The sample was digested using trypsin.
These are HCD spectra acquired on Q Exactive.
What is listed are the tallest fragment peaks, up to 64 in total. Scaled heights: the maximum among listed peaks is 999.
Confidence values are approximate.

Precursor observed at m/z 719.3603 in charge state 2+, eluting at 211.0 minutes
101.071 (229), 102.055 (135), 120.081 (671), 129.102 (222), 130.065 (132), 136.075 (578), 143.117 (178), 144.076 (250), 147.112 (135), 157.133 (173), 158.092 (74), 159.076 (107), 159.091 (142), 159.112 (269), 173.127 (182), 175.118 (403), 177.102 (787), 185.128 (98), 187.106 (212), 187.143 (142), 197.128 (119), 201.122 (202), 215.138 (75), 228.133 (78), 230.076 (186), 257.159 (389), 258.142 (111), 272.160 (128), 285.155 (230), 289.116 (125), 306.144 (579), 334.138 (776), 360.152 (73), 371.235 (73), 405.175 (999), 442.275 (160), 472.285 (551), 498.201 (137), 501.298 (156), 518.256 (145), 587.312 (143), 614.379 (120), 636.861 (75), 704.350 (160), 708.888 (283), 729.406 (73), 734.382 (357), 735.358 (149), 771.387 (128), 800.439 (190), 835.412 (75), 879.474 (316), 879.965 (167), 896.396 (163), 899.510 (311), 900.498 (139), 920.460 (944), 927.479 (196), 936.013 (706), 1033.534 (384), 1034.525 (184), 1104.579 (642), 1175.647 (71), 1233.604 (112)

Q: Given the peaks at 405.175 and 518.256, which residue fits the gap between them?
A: The gap equals 113.081 and corresponds to leucine or isoleucine (L/I), which has a residue mass of 113.084.

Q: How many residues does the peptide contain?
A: The peptide has 11 residues.

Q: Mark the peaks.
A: 175.118 is y(1), 371.235 is y(3), 472.285 is y(4), 587.312 is y(5), 734.382 is y(6), 920.460 is y(7), 1033.534 is y(8), 1104.579 is y(9), 1233.604 is y(10), 334.138 is b(2), 405.175 is b(3), 518.256 is b(4), 158.092 is y(1)-NH3, 257.159 is y(2)-NH3, 285.155 is y(5)-H2O^2+, 177.102 is a(1), 306.144 is a(2), 157.133 is int. AI-CO, 185.128 is int. AI, 197.128 is int. PV, 102.055 is E immonium, 120.081 is F immonium, 159.091 is W immonium

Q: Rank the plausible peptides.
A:
1) (cam)-FEAIWFDTPVR (85%)
2) another sequence or form (15%)

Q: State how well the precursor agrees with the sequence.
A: Against the calculated m/z of 719.3617, the error is -1.9 ppm.

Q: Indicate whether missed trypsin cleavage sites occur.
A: Count: 0.

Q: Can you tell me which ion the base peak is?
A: m/z: 405.175 | Ion: b(3) | Description: the first 3 residues (FEA), charge 1+

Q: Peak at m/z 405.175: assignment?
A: For m/z 405.175, the assignment is b(3): the first 3 residues (FEA), charge 1+.